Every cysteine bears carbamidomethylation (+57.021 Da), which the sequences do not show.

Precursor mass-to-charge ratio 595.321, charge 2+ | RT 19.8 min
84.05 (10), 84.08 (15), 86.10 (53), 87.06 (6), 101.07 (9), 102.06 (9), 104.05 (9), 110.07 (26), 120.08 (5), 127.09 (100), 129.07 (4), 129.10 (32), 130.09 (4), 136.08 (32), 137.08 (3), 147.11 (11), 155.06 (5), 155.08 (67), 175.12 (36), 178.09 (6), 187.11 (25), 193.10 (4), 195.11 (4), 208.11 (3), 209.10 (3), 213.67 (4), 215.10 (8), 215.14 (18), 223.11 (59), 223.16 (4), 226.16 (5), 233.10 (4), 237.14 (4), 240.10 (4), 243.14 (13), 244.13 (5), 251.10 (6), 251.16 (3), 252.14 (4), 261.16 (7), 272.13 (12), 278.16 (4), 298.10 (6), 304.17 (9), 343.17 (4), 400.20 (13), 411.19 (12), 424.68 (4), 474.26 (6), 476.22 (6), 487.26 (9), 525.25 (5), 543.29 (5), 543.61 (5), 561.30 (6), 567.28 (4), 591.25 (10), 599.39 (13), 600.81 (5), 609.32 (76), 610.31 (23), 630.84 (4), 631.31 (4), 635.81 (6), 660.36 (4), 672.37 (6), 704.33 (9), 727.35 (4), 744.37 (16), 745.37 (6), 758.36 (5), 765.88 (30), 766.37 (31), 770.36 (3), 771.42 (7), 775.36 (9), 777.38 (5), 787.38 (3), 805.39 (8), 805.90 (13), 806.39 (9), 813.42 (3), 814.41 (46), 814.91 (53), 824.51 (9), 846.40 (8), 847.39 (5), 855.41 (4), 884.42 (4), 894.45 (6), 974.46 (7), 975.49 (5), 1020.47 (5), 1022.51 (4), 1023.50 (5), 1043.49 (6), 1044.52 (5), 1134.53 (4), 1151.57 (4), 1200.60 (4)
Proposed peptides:
1. TIIGTERDER (50%)
2. another sequence or form (50%)
Observed mass: 1188.627 Da
Peak assignments:
| m/z | ion |
|---|---|
| 175.12 | y_1 |
| 304.17 | y_2 |
| 704.33 | y_5 |
| 805.39 | y_6 |
| 975.49 | y_8 |
| 215.14 | b_2 |
| 787.38 | y_6-H2O |
| 84.05 | immonium E-H2O |
| 86.10 | immonium L/I |
| 102.06 | immonium E |

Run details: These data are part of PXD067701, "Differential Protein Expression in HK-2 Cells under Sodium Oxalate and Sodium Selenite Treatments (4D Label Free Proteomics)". organism=Homo sapiens. The sample: strain: HK-2; material: cells; treatment: sodium oxalate. Peptides were produced with trypsin as the protease. Run on Q Exactive, fragmented with HCD.